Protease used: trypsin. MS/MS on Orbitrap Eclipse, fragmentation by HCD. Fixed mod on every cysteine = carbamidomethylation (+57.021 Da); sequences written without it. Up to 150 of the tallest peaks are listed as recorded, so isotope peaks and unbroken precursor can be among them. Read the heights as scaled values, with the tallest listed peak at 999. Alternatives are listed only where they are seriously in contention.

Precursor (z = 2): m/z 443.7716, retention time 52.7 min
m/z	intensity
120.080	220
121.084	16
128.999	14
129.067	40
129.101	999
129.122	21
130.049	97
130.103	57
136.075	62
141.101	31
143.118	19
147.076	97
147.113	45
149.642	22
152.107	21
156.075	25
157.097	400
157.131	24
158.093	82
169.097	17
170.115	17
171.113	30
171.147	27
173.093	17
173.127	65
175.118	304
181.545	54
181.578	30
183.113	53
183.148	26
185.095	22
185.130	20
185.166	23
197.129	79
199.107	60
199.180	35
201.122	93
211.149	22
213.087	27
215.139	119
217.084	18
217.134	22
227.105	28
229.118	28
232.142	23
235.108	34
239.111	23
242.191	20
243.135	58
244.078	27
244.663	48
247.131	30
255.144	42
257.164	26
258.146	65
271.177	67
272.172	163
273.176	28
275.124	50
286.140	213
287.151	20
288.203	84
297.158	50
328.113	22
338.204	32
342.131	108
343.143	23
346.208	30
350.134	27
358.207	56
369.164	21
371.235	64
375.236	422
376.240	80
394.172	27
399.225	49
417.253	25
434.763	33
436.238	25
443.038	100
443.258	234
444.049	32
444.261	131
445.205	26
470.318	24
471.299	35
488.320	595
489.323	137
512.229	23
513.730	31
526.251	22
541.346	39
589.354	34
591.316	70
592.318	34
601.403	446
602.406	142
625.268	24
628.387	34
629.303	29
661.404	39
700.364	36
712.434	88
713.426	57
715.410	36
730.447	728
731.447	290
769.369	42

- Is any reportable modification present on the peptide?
  Negative.

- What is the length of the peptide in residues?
  Peptide length = 8 residues.

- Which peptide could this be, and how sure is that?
  - GVEILSLR	firm

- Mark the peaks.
  129.101 a(2), 730.447 y(6), 488.320 y(4), 601.403 y(5), 375.236 y(3), 157.097 b(2), 175.118 y(1), 731.447 y(6) iso1, 286.140 b(3), 602.406 y(5) iso1, 489.323 y(4) iso1, 215.139 int EI-CO, 201.122 int LS, 712.434 b(7), 288.203 y(2), 158.093 y(1)-NH3, 376.240 y(3) iso1, 271.177 y(2)-NH3, 173.127 int LS-CO, 258.146 a(3), 243.135 int EI, 130.103 a(2) iso1, 713.426 y(6)-NH3, 358.207 y(3)-NH3, 183.113 int LS-H2O, 399.225 b(4), 244.663 y(4)²⁺, 471.299 y(4)-NH3, 434.763 precursor-H2O²⁺, 229.118 int VE

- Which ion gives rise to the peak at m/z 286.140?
  m/z 286.140 is identified as b(3), representing the first 3 residues (GVE), charge 1+.